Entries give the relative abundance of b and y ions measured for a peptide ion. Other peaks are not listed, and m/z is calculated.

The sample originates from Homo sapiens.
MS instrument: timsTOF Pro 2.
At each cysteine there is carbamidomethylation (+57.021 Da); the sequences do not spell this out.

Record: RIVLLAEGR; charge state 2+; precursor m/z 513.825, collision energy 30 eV
  232.1404|27 "y2"
  482.3449|16 "b4"
  545.3042|51 "y5"
  595.4290|51 "b5"
  658.3882|37 "y6"
  666.4661|58 "b6"
  757.4567|91 "y7"
  795.5087|100 "b7"
  852.5302|15 "b8"
  870.5407|62 "y8"

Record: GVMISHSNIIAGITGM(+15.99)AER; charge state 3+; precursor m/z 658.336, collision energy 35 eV
  375.1987|60 "y3"
  680.3032|84 "y6"
  793.3873|88 "y7"
  826.3876|55 "b8"
  843.4356|68 "y16 2+"
  939.4717|100 "b9"
  1180.6143|70 "b12"

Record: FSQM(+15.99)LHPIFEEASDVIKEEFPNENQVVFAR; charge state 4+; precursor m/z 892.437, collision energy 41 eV
  492.2929|63 "y4"
  587.3042|100 "y10 2+"
  591.3613|69 "y5"
  719.4199|49 "y6"
  760.3447|65 "b6"
  1017.5182|36 "y17 2+"
  1061.0342|70 "y18 2+"
  1096.5527|27 "y19 2+"
  1303.1176|69 "b22 2+"
  1367.6389|68 "b23 2+"
  1375.6351|49 "b11"
  1404.1980|48 "y24 2+"

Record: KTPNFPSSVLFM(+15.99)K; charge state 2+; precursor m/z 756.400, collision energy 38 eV
  294.1482|52 "y2"
  441.2166|80 "y3"
  554.3007|50 "y4"
  653.3691|52 "y5"
  685.3668|85 "b6"
  740.4011|18 "y6"
  827.4332|100 "y7"
  859.4308|16 "b8"
  924.4859|45 "y8"
  958.4993|65 "b9"
  1218.6517|40 "b11"
  1282.6500|27 "y11"
  1383.6978|34 "y12"

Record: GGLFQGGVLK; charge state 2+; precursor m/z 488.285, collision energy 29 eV
  228.1343|23 "b3"
  260.1969|35 "y2"
  375.2027|23 "b4"
  473.3082|100 "y5"
  601.3668|78 "y6"
  748.4352|81 "y7"
  829.4567|44 "b9"
  861.5193|38 "y8"

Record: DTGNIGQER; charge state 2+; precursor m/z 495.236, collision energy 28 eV
  388.1463|37 "b4"
  432.2201|52 "y3"
  489.2416|100 "y4"
  501.2303|27 "b5"
  602.3256|75 "y5"
  716.3686|72 "y6"
  773.3900|100 "y7"

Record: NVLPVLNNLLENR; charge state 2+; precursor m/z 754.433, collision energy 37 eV
  214.1186|43 "b2"
  327.2027|87 "b3"
  418.2045|65 "y3"
  424.2554|55 "b4"
  523.3239|89 "b5"
  531.2885|45 "y4"
  636.4079|89 "b6"
  644.3726|59 "y5"
  758.4155|100 "y6"
  872.4584|69 "y7"
  985.5425|59 "y8"
  1084.6110|56 "y9"
  1181.6637|62 "y10"
  1294.7478|26 "y11"

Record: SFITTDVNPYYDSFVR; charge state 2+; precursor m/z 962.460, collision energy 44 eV
  235.1077|45 "b2"
  348.1918|77 "b3"
  449.2395|46 "b4"
  508.2878|30 "y4"
  550.2872|29 "b5"
  623.3148|50 "y5"
  665.3141|50 "b6"
  764.3825|39 "b7"
  786.3781|39 "y6"
  878.4254|60 "b8"
  949.4414|28 "y7"
  1046.4941|74 "y8"
  1160.5371|100 "y9"
  1259.6055|72 "y10"
  1374.6324|51 "y11"
  1475.6802|16 "y12"
  1576.7278|19 "y13"

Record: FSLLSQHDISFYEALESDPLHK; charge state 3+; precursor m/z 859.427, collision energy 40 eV
  469.7507|80 "y8 2+"
  494.3085|13 "y4"
  505.2693|91 "y9 2+"
  564.7878|48 "b10 2+"
  609.3355|14 "y5"
  651.3223|54 "y11 2+"
  696.3675|100 "y6"
  719.8537|78 "b12 2+"
  784.3750|46 "b13 2+"
  813.4254|42 "b7"
  819.8936|57 "b14 2+"
  825.4101|69 "y7"
  928.4523|10 "b8"
  938.4942|32 "y8"
  940.9569|40 "b16 2+"
  950.9574|84 "y16 2+"
  984.4729|63 "b17 2+"
  1009.5313|38 "y9"
  1041.5364|37 "b9"
  1041.9863|43 "b18 2+"
  1058.5027|54 "y18 2+"
  1090.5128|41 "b19 2+"
  1128.5684|18 "b10"
  1138.5739|23 "y10"
  1171.5868|53 "y20 2+"
  1215.5842|41 "b21 2+"
  1275.6368|61 "b11"
  1301.6372|45 "y11"
  1438.7002|38 "b12"
  1448.7056|40 "y12"
  1535.7377|16 "y13"
  1567.7427|18 "b13"

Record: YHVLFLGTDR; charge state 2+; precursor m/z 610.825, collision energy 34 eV
  301.1295|100 "b2"
  400.1979|57 "b3"
  660.3504|59 "b5"
  708.3675|15 "y6"
  773.4344|94 "b6"
  821.4516|81 "y7"
  920.5200|66 "y8"

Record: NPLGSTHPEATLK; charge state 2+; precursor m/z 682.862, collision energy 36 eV
  325.1870|100 "b3"
  658.3770|46 "y6"
  707.3471|53 "b7"
  896.4836|32 "y8"
  983.5156|66 "y9"
  1040.5371|74 "y10"
  1153.6212|67 "y11"

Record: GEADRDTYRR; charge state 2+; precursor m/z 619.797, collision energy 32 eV
  595.3311|47 "y4"
  644.2634|100 "b6"
  710.3580|52 "y5"
  745.3111|35 "b7"
  1064.4756|27 "b9"